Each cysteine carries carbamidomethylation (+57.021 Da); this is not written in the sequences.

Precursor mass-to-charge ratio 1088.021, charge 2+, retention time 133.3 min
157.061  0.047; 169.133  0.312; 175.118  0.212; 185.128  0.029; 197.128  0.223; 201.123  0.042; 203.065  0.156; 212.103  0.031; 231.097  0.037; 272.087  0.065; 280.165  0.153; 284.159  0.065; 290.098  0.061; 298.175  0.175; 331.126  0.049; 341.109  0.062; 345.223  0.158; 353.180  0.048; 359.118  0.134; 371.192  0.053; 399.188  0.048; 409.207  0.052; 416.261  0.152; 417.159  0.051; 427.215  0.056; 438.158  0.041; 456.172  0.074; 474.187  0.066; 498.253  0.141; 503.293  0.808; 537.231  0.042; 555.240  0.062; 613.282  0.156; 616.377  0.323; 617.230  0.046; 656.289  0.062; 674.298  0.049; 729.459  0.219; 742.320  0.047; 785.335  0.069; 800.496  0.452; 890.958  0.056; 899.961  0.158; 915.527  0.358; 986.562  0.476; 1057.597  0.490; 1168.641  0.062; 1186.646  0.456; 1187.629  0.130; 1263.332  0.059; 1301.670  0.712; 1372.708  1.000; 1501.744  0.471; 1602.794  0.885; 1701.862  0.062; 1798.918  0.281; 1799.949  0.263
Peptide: SDSSPVTEADEAADALISAGLR (confidence 99%)
Modified residues: none | Monoisotopic mass: 2174.0339 Da | Matched intensity: 91% | Backbone bonds with an ion: 19 of 21 | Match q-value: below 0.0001 | From protein: 3'(2'),5'-bisphosphate nucleotidase CysQ (cysQ, Q5LWI1) | Protein positions: 36-57 | Organism: Ruegeria pomeroyi | Order not shown by the fragments: S1-D2, G20-L21
Assigned peaks: 169.133 internal PV-CO | 175.118 y1 | 185.128 internal AL | 197.128 internal PV | 201.123 internal VT | 203.065 b2 | 231.097 internal TE | 272.087 b3-H2O | 280.165 internal PVT-H2O | 284.159 internal SPV | 290.098 b3 | 298.175 internal PVT | 345.223 y3 | 359.118 b4-H2O | 371.192 internal SSPV | 416.261 y4 | 417.159 internal TEAD | 427.215 internal PVTE | 456.172 b5-H2O | 474.187 b5 | 498.253 internal PVTEA | 503.293 y5 | 555.240 b6-H2O | 613.282 internal PVTEAD | 616.377 y6 | 656.289 b7-H2O | 674.298 b7 | 729.459 y7 | 785.335 b8-H2O | 800.496 y8 | 890.958 y18-H2O++ | 899.961 y18++ | 915.527 y9 | 986.562 y10 | 1057.597 y11 | 1168.641 y12-H2O | 1186.646 y12 | 1301.670 y13 | 1372.708 y14 | 1501.744 y15 | 1602.794 y16 | 1701.862 y17 | 1798.918 y18

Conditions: Species in the dataset: Alteromonas macleodii and Ruegeria pomeroyi DSS-3. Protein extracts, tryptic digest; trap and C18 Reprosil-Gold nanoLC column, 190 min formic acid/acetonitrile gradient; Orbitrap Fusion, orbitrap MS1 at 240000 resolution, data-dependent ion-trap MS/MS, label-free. Recorded for this sample: strain: DSS-3; material: cells; medium: acetate. Enzyme: trypsin. Measured on Orbitrap Fusion.